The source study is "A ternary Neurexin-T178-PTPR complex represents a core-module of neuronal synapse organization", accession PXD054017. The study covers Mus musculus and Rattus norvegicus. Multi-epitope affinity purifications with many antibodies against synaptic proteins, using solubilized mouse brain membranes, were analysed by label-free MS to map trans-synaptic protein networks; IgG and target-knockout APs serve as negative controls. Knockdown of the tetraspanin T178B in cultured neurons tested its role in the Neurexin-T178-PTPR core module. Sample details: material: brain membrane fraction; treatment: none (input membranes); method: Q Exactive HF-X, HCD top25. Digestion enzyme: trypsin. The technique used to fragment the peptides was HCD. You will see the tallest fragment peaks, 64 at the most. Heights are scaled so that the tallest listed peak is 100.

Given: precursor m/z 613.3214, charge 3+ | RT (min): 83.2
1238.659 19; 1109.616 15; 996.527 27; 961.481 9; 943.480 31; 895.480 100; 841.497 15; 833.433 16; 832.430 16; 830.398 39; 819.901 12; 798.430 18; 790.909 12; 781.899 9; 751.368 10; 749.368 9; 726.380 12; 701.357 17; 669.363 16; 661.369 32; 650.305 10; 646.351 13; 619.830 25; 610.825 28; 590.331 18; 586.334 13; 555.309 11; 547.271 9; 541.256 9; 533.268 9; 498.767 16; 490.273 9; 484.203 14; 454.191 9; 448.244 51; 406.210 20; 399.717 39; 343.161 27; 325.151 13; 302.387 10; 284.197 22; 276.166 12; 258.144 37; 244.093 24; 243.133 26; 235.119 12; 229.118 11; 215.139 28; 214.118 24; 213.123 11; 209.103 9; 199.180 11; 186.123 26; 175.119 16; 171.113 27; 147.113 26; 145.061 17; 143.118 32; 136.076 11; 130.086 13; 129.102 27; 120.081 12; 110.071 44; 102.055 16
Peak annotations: y1 +K 147.113 | y3 +C(cam)V 406.210 | y5 +AI 590.331 | y6 +A 661.369 | y7 +H 798.430 | y7^2 399.717 | y8 +P 895.480 | y8^2 448.244 | y9 +T 996.527 | y9^2 498.767 | y10 +L 1109.616 | y10^2 555.309 | y11 +E 1238.659 | y11^2 619.830 | y12^2 +V 669.363 | y13^2 +N 726.380 | y14^2 +E 790.909 | b2 +SG 145.061 | b3 +L 258.144 | b9 943.480 | y1-H2O 129.102 | y1-NH3 130.086 | y11-H2O^2 610.825 | y14-H2O^2 781.899 | b5-NH3 484.203 | int(GL-CO) 143.118 | int(GL) 171.113 | int(NV-CO) 186.123 | int(HA) 209.103 | int(NV) 214.118 | int(LT) 215.139 | int(VE) 229.118 | int(PH) 235.119 | int(LE) 243.133 | int(EN) 244.093 | int(ENV-H2O) 325.151 | int(ENV) 343.161 | int(PHAAI) 490.273 | int(PHAAIC(cam)) 650.305 | imm. E 102.055 | imm. H 110.071
Proposed sequence: SGLENVELTPHAAIC(cam)VK
Estimated probability: 99%
PTMs: carbamidomethylation on C15
Elemental formula: C79H132N22O26S
Precursor mass error: +1.1 ppm
Matched intensity: 76%
Bonds covered: 13 of 16